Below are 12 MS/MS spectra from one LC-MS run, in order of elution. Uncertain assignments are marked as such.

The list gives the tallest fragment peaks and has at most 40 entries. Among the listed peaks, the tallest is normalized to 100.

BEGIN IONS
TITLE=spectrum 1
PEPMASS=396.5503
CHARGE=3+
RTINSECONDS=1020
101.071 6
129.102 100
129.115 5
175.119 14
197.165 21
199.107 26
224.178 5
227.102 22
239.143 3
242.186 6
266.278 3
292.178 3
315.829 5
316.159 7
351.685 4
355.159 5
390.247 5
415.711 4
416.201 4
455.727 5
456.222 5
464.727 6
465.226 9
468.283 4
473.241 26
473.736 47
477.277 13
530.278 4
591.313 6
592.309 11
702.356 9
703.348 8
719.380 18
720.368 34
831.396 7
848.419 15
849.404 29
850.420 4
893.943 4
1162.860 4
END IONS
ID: KIPEQN(+0.98)SSKR
Confidence: 0.85
Could also be: KIPEQ(+0.98)NSSKR, 0.10
The fragments leave the site open.
Ion assignments for the first candidate:
175.119,y1 +R
390.247,y3 +SK
477.277,y4 +S
239.143,y4(2+)
592.309,y5 +N(+0.98)
720.368,y6 +Q
849.404,y7 +E
473.736,y8(2+) +P
316.159,y8(3+)
530.278,y9(2+) +I
242.186,b2 +KI
468.283,b4 +PE
702.356,y6-H2O
703.348,y6-NH3
351.685,y6-H2O(2+)
831.396,y7-H2O
416.201,y7-H2O(2+)
464.727,y8-H2O(2+)
465.226,y8-NH3(2+)
224.178,b2-H2O
199.107,int. PE-CO
227.102,int. PE
355.159,int. PEQ
101.071,imm(Q)
129.115,imm(R)

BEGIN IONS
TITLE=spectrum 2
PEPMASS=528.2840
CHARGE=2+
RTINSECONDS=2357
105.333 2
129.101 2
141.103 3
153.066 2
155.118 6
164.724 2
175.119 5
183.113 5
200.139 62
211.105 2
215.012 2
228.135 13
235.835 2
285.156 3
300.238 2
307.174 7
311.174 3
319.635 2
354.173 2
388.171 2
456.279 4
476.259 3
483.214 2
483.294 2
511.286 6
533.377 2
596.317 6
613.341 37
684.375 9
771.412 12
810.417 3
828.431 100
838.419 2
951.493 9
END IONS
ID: NIGSAPNAK(+27.99)R
Confidence: 0.90
Could also be: none
Ion assignments:
175.119,y1 +R
613.341,y5
307.174,y5(2+)
684.375,y6 +A
771.412,y7 +S
828.431,y8 +G
228.135,b2 +NI
285.156,b3 +G
596.317,y5-NH3
810.417,y8-H2O
211.105,b2-NH3
354.173,b4-H2O
200.139,a2

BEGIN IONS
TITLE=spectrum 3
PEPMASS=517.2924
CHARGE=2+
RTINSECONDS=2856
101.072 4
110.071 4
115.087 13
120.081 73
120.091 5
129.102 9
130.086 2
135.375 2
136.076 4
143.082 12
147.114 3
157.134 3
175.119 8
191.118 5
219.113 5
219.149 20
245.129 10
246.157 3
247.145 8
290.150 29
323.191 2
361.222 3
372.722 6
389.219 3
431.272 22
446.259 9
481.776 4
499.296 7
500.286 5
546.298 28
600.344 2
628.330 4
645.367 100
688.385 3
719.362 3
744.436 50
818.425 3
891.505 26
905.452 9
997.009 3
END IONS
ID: AAFVVDK(+57.02)AR
Confidence: 0.75
Could also be: none
Ion assignments:
175.119,y1 +R
246.157,y2 +A
431.272,y3 +K(+57.02)
546.298,y4 +D
645.367,y5 +V
323.191,y5(2+)
744.436,y6 +V
372.722,y6(2+)
891.505,y7 +F
446.259,y7(2+)
481.776,y8(2+) +A
143.082,b2 +AA
290.150,b3 +F
389.219,b4 +V
115.087,a2
361.222,a4
191.118,int. AF-CO
219.113,int. AF
219.149,int. FV-CO
247.145,int. FV
120.081,imm(F)

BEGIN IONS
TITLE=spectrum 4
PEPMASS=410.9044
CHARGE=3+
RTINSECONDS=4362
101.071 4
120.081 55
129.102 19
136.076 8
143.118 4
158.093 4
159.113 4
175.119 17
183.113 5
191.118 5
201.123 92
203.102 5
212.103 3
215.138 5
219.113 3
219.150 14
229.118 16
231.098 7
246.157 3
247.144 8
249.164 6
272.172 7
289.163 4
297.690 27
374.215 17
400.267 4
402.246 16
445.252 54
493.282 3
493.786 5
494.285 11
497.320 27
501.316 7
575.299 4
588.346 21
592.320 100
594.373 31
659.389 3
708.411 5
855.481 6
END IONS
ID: no peptide assigned

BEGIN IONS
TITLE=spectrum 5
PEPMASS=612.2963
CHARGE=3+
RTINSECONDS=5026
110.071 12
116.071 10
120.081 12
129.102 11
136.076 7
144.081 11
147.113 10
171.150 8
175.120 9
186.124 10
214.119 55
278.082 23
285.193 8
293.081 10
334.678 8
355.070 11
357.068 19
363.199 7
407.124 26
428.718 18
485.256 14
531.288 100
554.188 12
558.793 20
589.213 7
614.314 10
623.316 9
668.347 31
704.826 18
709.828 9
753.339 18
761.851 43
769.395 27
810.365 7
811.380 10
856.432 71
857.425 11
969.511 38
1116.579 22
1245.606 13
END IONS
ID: GGVVNM(+31.99)EFLSTHPASTR
Confidence: 0.90
Could also be: none
Ion assignments:
175.120,y1 +R
363.199,y3 +ST
531.288,y5 +PA
668.347,y6 +H
334.678,y6(2+)
769.395,y7 +T
856.432,y8 +S
428.718,y8(2+)
969.511,y9 +L
485.256,y9(2+)
1116.579,y10 +F
558.793,y10(2+)
623.316,y11(2+) +E
704.826,y12(2+) +M(+31.99)
761.851,y13(2+) +N
811.380,y14(2+) +V
214.119,b3 +GGV
614.314,y11-H2O(2+)
753.339,y13-NH3(2+)
186.124,a3
278.082,int. NM(+31.99)
293.081,int. M(+31.99)E
407.124,int. NM(+31.99)E
554.188,int. NM(+31.99)EF
110.071,imm(H)
120.081,imm(F)

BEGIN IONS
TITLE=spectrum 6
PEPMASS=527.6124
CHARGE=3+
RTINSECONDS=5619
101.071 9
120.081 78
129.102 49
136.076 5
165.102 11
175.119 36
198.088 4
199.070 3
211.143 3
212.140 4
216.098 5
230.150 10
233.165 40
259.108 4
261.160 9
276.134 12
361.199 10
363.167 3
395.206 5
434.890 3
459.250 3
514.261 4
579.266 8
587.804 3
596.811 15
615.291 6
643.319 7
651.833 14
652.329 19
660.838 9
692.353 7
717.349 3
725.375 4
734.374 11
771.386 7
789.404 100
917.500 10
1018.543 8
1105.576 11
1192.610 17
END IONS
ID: IFQSSTKPLW(+31.99)WR
Confidence: 0.85
Could also be: none
Ion assignments:
175.119,y1 +R
361.199,y2 +W
579.266,y3 +W(+31.99)
692.353,y4 +L
789.404,y5 +P
395.206,y5(2+)
917.500,y6 +K
459.250,y6(2+)
1018.543,y7 +T
1105.576,y8 +S
1192.610,y9 +S
596.811,y9(2+)
660.838,y10(2+) +Q
734.374,y11(2+) +F
261.160,b2 +IF
587.804,y9-H2O(2+)
651.833,y10-H2O(2+)
652.329,y10-NH3(2+)
725.375,y11-H2O(2+)
233.165,a2
198.088,int. QS-H2O
211.143,int. PL
212.140,int. TK-H2O
216.098,int. QS
230.150,int. TK
276.134,int. FQ
363.167,int. FQS
615.291,int. PLW(+31.99)W
101.071,imm(Q)
120.081,imm(F)

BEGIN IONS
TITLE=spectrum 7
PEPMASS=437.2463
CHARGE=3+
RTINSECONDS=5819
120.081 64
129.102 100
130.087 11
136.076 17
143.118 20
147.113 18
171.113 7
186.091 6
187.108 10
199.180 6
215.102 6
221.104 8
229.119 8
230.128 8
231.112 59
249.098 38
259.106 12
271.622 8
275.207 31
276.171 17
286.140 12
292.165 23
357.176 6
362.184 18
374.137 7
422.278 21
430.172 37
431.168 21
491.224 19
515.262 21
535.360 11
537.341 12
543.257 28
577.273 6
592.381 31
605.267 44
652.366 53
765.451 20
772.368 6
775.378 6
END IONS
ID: (-18.01)-EHLENLGIFKK
Confidence: 0.50
Could also be: none
Ion assignments:
147.113,y1 +K
275.207,y2 +K
422.278,y3 +F
535.360,y4 +I
592.381,y5 +G
249.098,b2 +(-18.01)-EH
362.184,b3 +L
491.224,b4 +E
605.267,b5 +N
775.378,b7 +LG
129.102,y1-H2O
130.087,y1-NH3
221.104,a2
577.273,a5
357.176,int. LEN
120.081,imm(F)

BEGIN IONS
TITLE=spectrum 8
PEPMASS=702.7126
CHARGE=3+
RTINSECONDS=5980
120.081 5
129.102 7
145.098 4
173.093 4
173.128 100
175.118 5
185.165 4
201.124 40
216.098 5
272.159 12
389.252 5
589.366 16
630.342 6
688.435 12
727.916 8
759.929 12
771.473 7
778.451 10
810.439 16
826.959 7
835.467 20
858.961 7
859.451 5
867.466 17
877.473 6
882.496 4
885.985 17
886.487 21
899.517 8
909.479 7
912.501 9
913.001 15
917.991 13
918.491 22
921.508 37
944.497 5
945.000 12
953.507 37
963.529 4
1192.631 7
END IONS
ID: SIATNTGTK(+57.02)DLQMVSLTLR
Confidence: 0.45
Could also be: SIATNTGTKDLQM(+57.02)VSLTLR, 0.10; SIATNTGTKD(+57.02)LQMVSLTLR, 0.10
The fragments leave the site open.
Ion assignments for the first candidate:
175.118,y1 +R
389.252,y3 +TL
589.366,y5 +SL
688.435,y6 +V
759.929,y13(2+)
810.439,y14(2+) +T
867.466,y15(2+) +N
917.991,y16(2+) +T
953.507,y17(2+) +A
201.124,b2 +SI
272.159,b3 +A
859.451,b16(2+)
858.961,y15-NH3(2+)
909.479,y16-NH3(2+)
944.497,y17-H2O(2+)
945.000,y17-NH3(2+)
173.128,a2
145.098,int. AT-CO
173.093,int. AT
216.098,int. TN
918.491,y16(2+) isotope

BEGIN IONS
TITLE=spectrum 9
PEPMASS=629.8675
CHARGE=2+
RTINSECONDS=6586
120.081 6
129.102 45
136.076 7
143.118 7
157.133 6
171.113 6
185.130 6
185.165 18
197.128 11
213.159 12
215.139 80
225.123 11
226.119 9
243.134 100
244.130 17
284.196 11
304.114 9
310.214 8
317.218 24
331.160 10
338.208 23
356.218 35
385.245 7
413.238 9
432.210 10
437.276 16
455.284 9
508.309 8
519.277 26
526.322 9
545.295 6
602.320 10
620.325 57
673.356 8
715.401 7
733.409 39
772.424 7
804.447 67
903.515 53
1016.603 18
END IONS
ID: ELIVAITSDKGL
Confidence: 0.99
Could also be: none
Ion assignments:
317.218,y3 +KGL
519.277,y5 +SD
620.325,y6 +T
733.409,y7 +I
804.447,y8 +A
903.515,y9 +V
1016.603,y10 +I
243.134,b2 +EL
356.218,b3 +I
455.284,b4 +V
526.322,b5 +A
171.113,y2-H2O
602.320,y6-H2O
715.401,y7-H2O
225.123,b2-H2O
338.208,b3-H2O
437.276,b4-H2O
508.309,b5-H2O
215.139,a2
157.133,int. AI-CO
185.130,int. AI
185.165,int. IV-CO
213.159,int. IV
244.130,int. DK
284.196,int. IVA
304.114,int. TSD
331.160,int. SDK
385.245,int. VAIT
432.210,int. TSDK

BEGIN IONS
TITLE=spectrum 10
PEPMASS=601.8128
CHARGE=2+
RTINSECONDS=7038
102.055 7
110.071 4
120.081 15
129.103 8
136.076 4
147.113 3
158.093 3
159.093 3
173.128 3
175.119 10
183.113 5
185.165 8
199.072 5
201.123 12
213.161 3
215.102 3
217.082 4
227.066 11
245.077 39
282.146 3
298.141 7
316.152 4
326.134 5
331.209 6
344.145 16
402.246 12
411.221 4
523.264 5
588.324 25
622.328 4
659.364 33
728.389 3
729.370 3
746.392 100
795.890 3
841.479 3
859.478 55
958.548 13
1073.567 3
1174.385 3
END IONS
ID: EDVLSAWAGVR
Confidence: 0.99
Could also be: none
Ion assignments:
175.119,y1 +R
331.209,y3 +GV
402.246,y4 +A
588.324,y5 +W
659.364,y6 +A
746.392,y7 +S
859.478,y8 +L
958.548,y9 +V
1073.567,y10 +D
245.077,b2 +ED
344.145,b3 +V
158.093,y1-NH3
728.389,y7-H2O
729.370,y7-NH3
227.066,b2-H2O
326.134,b3-H2O
102.055,a1
217.082,a2
316.152,a3
173.128,int. LS-CO
183.113,int. LS-H2O
185.165,int. VL-CO
201.123,int. LS
213.161,int. VL
215.102,int. DV
159.093,imm(W)

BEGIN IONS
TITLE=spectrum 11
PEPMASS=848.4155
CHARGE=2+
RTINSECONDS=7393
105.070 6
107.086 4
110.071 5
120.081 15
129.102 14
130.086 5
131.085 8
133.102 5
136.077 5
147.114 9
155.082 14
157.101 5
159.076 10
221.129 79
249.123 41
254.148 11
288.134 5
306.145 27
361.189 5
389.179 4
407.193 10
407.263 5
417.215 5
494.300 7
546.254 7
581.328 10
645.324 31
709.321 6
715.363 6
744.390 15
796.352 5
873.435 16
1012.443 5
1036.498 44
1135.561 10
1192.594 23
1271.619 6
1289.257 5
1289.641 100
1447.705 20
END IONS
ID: TFGTPGVYEYSSFLK
Confidence: 0.99
Could also be: none
Ion assignments:
147.114,y1 +K
407.263,y3 +FL
494.300,y4 +S
581.328,y5 +S
744.390,y6 +Y
873.435,y7 +E
1036.498,y8 +Y
1135.561,y9 +V
1192.594,y10 +G
1289.641,y11 +P
645.324,y11(2+)
1447.705,y13 +GT
249.123,b2 +TF
306.145,b3 +G
407.193,b4 +T
129.102,y1-H2O
130.086,y1-NH3
1271.619,y11-H2O
715.363,y13-H2O(2+)
288.134,b3-H2O
389.179,b4-H2O
221.129,a2
155.082,int. PG
159.076,int. GT
254.148,int. PGV
417.215,int. PGVY
546.254,int. PGVYE
709.321,int. PGVYEY
120.081,imm(F)
136.077,imm(Y)

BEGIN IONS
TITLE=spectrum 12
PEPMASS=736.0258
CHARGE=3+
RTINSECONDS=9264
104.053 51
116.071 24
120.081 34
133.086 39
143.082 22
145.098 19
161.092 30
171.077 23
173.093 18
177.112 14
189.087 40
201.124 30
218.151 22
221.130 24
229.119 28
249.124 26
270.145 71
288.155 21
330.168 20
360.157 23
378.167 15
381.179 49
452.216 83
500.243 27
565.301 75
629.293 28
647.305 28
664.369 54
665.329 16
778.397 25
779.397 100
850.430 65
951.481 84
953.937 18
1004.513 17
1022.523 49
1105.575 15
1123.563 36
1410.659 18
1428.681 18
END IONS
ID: STVETFISSMTATADVLAM(+31.99)AK
Confidence: 0.90
Could also be: none
Ion assignments:
218.151,y2 +AK
381.179,y3 +M(+31.99)
452.216,y4 +A
565.301,y5 +L
664.369,y6 +V
779.397,y7 +D
850.430,y8 +A
951.481,y9 +T
1022.523,y10 +A
1123.563,y11 +T
1428.681,y14 +SSM
189.087,b2 +ST
288.155,b3 +V
778.397,b7
201.124,y2-NH3
1004.513,y10-H2O
1410.659,y14-H2O
171.077,b2-H2O
270.145,b3-H2O
647.305,b6-H2O
161.092,a2
145.098,int. TA-CO
173.093,int. TA
221.130,int. TF-CO
229.119,int. VE
249.124,int. TF
330.168,int. TVE
360.157,int. ETF-H2O
378.167,int. ETF
104.053,imm(M)
120.081,imm(F)

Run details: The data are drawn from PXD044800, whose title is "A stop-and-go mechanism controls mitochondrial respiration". Origin (species): Saccharomyces cerevisiae. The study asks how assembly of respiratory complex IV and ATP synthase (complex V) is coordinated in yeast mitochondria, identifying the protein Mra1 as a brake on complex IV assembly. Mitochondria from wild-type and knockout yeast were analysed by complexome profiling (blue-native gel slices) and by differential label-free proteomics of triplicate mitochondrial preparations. Conditions of this sample: material: mitochondria. Digestion of the proteins employed trypsin. These spectra were measured on Orbitrap Exploris 480.